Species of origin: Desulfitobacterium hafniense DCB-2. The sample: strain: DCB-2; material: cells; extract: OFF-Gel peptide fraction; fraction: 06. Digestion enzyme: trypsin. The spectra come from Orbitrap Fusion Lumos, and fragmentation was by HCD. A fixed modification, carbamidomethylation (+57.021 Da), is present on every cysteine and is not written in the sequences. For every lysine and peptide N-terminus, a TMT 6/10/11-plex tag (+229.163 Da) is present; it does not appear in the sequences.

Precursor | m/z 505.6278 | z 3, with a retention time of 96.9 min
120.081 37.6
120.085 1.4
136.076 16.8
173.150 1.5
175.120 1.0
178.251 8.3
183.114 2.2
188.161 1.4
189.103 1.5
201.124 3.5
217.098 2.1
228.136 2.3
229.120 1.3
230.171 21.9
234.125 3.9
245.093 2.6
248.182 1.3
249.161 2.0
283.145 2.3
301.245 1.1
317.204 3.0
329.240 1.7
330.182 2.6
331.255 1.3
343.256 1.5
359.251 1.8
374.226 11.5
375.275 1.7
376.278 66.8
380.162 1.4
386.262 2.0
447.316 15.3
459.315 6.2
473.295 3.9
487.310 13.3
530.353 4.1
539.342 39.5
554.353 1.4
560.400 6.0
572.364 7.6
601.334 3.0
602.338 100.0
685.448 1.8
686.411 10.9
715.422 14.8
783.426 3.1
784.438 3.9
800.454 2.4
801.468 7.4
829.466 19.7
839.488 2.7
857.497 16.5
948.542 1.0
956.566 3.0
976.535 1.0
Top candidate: SGLDLNFYK, probability 99%
Mods: only the fixed ones | Calculated mass: 1513.8546 Da | Mass error: +4.6 ppm | Explained intensity: 77% | Backbone bonds with an ion: 8 of 8 | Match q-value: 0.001 | Protein: protein-glutamate O-methyltransferase (Dhaf_4203, B8FTW8) | Residues: 20-28 | Species: Desulfitobacterium hafniense | Order not fixed by the main ion series: none
Fragment matches:
376.278: y1
539.342: y2
686.411: y3
800.454: y4
317.204: b1
374.226: b2
487.310: b3
602.338: b4
715.422: b5
829.466: b6
976.535: b7
359.251: y1-NH3
783.426: y4-NH3
459.315: a3
801.468: a6
948.542: a7
201.124: LD-CO internal
228.136: LN internal
229.120: LD internal
120.081: imm. F
136.076: imm. Y
230.171: intact tag